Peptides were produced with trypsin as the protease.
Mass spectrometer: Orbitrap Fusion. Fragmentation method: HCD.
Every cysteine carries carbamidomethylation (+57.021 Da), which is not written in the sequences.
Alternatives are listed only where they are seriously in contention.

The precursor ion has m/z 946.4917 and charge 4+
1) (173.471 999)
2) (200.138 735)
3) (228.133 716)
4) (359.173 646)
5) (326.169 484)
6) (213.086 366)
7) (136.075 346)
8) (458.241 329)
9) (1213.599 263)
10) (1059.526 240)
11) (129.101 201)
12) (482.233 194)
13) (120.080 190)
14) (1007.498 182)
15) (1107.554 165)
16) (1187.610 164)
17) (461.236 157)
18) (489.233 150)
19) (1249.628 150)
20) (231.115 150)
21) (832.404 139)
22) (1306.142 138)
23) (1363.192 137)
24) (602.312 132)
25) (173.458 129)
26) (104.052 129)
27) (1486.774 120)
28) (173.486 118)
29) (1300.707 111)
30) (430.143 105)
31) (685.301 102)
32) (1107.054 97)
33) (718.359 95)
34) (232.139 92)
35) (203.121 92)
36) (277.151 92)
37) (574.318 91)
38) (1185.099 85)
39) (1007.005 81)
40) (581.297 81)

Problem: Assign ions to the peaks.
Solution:
- 232.139: y2 +GR
- 482.233: y4 +SY
- 581.297: y5 +V
- 718.359: y6 +H
- 832.404: y7 +N
- 1059.526: y9 +NL
- 1187.610: y10 +K
- 1300.707: y11 +L
- 1486.774: y12 +W
- 1007.005: y16^2
- 1107.054: y18^2 +TV
- 1185.099: y20^2 +GV
- 1213.599: y21^2 +G
- 1306.142: y23^2 +NA
- 228.133: b2 +NI
- 359.173: b3 +M
- 458.241: b4 +V
- 200.138: a2
- 203.121: internal-MV-28
- 213.086: internal-PD
- 231.115: internal-MV
- 277.151: internal-LY
- 326.169: internal-IPD
- 489.233: internal-PDLY
- 602.312: internal-PDLYL
- 104.052: immonium M
- 120.080: immonium F
- 136.075: immonium Y
- 1007.498: y16^2 isotope
- 1107.554: y18^2 isotope

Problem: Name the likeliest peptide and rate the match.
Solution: NIMVIPDLYLNAGGVTVSYFEWLKNLNHVSYGR, high

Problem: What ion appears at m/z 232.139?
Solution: What appears at m/z 232.139 is y2, namely the last 2 residues (GR), charge 1+.

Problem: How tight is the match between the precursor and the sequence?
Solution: Expected m/z 946.4895; deviation +2.3 ppm.